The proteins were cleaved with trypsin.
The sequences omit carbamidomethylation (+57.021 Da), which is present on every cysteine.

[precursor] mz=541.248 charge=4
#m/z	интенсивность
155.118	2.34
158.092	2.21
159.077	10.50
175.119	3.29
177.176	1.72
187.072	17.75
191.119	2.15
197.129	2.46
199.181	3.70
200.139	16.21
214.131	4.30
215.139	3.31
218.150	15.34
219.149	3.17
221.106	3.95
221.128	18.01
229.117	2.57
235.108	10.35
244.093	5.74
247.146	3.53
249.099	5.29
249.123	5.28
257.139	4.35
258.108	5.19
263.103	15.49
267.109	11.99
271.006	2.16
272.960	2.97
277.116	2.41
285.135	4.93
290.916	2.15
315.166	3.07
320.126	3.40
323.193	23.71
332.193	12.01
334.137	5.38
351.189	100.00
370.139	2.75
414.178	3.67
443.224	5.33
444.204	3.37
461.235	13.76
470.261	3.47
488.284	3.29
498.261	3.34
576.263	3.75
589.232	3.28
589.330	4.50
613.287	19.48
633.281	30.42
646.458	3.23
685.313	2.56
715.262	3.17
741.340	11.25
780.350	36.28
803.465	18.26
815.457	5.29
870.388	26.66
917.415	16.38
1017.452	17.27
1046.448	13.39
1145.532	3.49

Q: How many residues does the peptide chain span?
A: Number of residues: 19.

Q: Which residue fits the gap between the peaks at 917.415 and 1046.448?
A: The gap comes to 129.033. The residue that fits is glutamate (E), residue mass 129.043.

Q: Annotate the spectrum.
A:
y2 +AK 218.15
y3 +N 332.19
y4 +E 461.24
y5 +D 576.26
y6 +G 633.28
y7 +F 780.35
y8 +H 917.42
y9 +E 1046.45
y10 +V 1145.53
b2 +RG 214.13
b3 +H 351.19
b4 +F 498.26
b5 +D 613.29
b7 +AG 741.34
b8 +E 870.39
b9 +F 1017.45
y2-H2O 200.14
y3-NH3 315.17
y4-H2O 443.22
y4-NH3 444.20
a3 323.19
a4 470.26
int DA-CO 159.08
int DA 187.07
int FV-CO 219.15
int VE 229.12
int FD-CO 235.11
int EN 244.09
int FV 247.15
int EH-H2O 249.10
int EF-CO 249.12
int HF-CO 257.14
int AGE 258.11
int FD 263.10
int EH 267.11
int EF 277.12
int HF 285.14
int FGD 320.13
int FDA 334.14
int EHF 414.18

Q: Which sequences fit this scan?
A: RGHFDAGEFVEHFGDENAK
Estimated confidence: high, 99%